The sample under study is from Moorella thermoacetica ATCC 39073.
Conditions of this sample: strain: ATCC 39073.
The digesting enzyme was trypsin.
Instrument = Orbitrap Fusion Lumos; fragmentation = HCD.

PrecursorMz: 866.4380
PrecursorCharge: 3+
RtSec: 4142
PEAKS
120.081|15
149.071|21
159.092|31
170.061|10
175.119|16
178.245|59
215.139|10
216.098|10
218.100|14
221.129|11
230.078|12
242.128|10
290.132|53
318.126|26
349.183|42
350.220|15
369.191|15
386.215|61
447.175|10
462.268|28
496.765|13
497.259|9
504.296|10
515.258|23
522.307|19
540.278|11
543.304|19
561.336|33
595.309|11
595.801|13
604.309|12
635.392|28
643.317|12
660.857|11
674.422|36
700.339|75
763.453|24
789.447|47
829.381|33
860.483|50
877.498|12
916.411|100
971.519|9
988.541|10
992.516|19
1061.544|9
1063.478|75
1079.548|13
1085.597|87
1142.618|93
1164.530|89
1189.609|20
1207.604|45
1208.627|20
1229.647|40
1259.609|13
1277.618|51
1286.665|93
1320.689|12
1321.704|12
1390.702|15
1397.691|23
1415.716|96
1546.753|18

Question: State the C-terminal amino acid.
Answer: Arginine, R.

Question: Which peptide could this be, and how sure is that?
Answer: VIHTALQNDSQILTFSEGQEPNR (firm, 99%)

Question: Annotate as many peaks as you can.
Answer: 120.08 -> imm(F), 175.12 -> y1, 215.14 -> int(LT), 216.10 -> int(SQ), 230.08 -> int(ND), 350.22 -> b3, 369.19 -> y3-NH3, 386.22 -> y3, 496.77 -> b9^2+, 504.30 -> b5-H2O, 515.26 -> y4, 522.31 -> b5, 540.28 -> b10^2+, 595.31 -> b11-H2O^2+, 595.80 -> b11-NH3^2+, 604.31 -> b11^2+, 635.39 -> b6, 643.32 -> y5, 660.86 -> b12^2+, 700.34 -> y6, 763.45 -> b7, 829.38 -> y7, 877.50 -> b8, 916.41 -> y8, 992.52 -> b9, 1061.54 -> b10-H2O, 1063.48 -> y9, 1079.55 -> b10, 1164.53 -> y10, 1189.61 -> b11-H2O, 1207.60 -> b11, 1259.61 -> y11-H2O, 1277.62 -> y11, 1320.69 -> b12, 1321.70 -> b12 isotope, 1390.70 -> y12
Likely co-fragmented peptide: WMEGSGPQADIVISSR [z=2] - 318.13 -> b2, 349.18 -> y3, 462.27 -> y4, 561.34 -> y5, 674.42 -> y6, 789.45 -> y7, 860.48 -> y8, 988.54 -> y9, 1085.60 -> y10, 1142.62 -> y11, 1229.65 -> y12, 1286.67 -> y13, 1415.72 -> y14, 1546.75 -> y15